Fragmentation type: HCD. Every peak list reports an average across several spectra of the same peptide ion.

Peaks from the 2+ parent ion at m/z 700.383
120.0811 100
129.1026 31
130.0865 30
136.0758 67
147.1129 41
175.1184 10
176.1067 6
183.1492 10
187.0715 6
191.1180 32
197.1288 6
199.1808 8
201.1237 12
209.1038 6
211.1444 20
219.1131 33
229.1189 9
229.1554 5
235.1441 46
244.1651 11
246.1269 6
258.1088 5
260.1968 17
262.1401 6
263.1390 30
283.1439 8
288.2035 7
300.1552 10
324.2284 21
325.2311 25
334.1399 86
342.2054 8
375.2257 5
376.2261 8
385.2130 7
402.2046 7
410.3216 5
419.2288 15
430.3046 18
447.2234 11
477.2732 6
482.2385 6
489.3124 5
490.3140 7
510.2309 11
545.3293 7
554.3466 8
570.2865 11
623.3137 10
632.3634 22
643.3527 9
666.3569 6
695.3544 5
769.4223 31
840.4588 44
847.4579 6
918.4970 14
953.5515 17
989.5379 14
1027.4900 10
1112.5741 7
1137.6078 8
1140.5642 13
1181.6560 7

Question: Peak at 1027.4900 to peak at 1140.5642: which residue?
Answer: A gap of 113.0742 fits leucine or isoleucine (L/I), residue mass 113.0841.

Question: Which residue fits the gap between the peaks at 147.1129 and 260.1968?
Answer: The spacing comes out at 113.0839. That corresponds to leucine or isoleucine (L/I), residue mass 113.0841.

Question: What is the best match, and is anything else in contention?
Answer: FADLLAHSDGLIK, probability 0.99

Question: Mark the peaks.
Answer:
- imm. F, 120.0811
- y1-H2O+, 129.1026
- y1-NH3+, 130.0865
- y1+, 147.1129
- int. AD, 187.0715
- a2+, 191.1180
- int. DL-CO, 201.1237
- int. AH, 209.1038
- b2+, 219.1131
- int. DL, 229.1189
- y2+, 260.1968
- int. ADL, 300.1552
- b3+, 334.1399
- int. DLL, 342.2054
- y7++, 385.2130
- a4+, 419.2288
- y4+, 430.3046
- b4+, 447.2234
- y9++, 477.2732
- y5+, 545.3293
- y6+, 632.3634
- y7+, 769.4223
- y8+, 840.4588
- y9+, 953.5515
- b10+, 1027.4900
- a11+, 1112.5741
- b11+, 1140.5642
- y11+, 1181.6560

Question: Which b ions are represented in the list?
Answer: b2, b3, b4, b10 and b11.

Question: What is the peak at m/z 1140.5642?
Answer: m/z 1140.5642, ion b11+, the first 11 residues (FADLLAHSDGL), charge 1+.